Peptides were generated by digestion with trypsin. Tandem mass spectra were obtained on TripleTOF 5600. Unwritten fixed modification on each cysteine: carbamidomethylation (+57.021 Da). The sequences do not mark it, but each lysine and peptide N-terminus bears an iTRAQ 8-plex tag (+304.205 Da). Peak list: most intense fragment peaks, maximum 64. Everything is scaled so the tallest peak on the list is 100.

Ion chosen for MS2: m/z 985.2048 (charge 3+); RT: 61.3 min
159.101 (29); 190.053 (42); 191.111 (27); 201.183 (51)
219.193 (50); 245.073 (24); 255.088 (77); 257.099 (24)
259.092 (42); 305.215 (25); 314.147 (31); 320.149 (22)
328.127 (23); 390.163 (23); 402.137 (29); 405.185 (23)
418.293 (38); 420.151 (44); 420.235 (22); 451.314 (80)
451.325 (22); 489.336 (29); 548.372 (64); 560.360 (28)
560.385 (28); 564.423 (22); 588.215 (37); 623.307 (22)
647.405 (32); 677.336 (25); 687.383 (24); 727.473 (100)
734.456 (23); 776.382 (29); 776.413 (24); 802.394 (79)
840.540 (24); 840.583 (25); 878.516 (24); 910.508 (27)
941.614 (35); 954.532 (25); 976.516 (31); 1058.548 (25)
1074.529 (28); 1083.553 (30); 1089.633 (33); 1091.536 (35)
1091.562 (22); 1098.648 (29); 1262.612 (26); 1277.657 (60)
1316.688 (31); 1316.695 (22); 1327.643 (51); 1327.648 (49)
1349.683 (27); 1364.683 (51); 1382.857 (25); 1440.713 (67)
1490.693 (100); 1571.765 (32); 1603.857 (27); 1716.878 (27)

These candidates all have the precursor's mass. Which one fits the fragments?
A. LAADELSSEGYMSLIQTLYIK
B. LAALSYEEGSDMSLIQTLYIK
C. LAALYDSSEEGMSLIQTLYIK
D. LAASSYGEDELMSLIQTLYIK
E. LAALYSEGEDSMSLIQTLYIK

Option D.

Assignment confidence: firm
Annotated peaks: 451.314: y1, 727.473: y3, 840.540: y4, 941.614: y5, 1382.857: y9, 878.516: y12++, 418.293: b1, 489.336: b2, 560.360: b3, 647.405: b4, 954.532: b7, 1083.553: b8, 1327.643: b10, 1440.713: b11, 1571.765: b12, 305.215: tag ion